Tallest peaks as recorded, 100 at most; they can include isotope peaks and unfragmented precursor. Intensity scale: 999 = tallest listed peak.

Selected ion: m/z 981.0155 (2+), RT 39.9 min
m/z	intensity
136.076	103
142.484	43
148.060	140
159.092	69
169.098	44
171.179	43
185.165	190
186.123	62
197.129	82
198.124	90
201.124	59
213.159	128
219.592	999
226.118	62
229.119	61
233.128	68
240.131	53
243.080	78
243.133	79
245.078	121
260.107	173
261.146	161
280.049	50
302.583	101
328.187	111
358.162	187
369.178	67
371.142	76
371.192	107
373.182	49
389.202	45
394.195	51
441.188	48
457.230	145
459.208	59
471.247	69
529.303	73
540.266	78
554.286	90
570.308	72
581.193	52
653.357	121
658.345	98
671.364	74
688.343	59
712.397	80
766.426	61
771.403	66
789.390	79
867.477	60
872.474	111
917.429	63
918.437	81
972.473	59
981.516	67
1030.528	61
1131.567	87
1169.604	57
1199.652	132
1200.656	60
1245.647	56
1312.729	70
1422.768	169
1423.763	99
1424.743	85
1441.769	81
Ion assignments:
ion	m/z
y1 +E	148.060
y2 +I	261.146
y3 +Q	389.202
b2 +VL	213.159
b3 +D	328.187
b4 +E	457.230
b5 +L	570.308
b6 +T	671.364
b11	1199.652
b12 +L	1312.729
b13 +E	1441.769
y2-H2O	243.133
y3-H2O	371.192
b6-H2O	653.357
b7-H2O	766.426
b8-H2O	867.477
b13-NH3	1424.743
b13-H2O²⁺	712.397
a2	185.165
internal-LDE	358.162
internal-DELT	459.208
internal-LDEL	471.247
b11 13C	1200.656
Sequence: VLDELTLTKADLEMQIE 99%
Modifications: none
Theoretical neutral mass: 1960.0075 Da
Mass error: +4.6 ppm
Intensity explained: 36%
Bond coverage: 11 of 16
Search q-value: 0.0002
Protein's organism: Homo sapiens
Precursor neutral mass: 1960.016 Da
Cleavage: one end was not made by the enzyme
Residues the ladder does not order: V1-L2, L7-D11

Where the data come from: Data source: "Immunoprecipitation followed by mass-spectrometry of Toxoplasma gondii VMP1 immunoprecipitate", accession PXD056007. The analysed material came from Toxoplasma gondii RH. Experimental condition: strain: RH TIR1; material: tachyzoites grown in human foreskin fibroblasts; genotype: parental (RHTIR1); treatment: no auxin (IAA); time: 48 h post-infection; extract: anti-HA immunoprecipitate. Proteins were cut into peptides with trypsin. Measured on Q Exactive HF (HCD).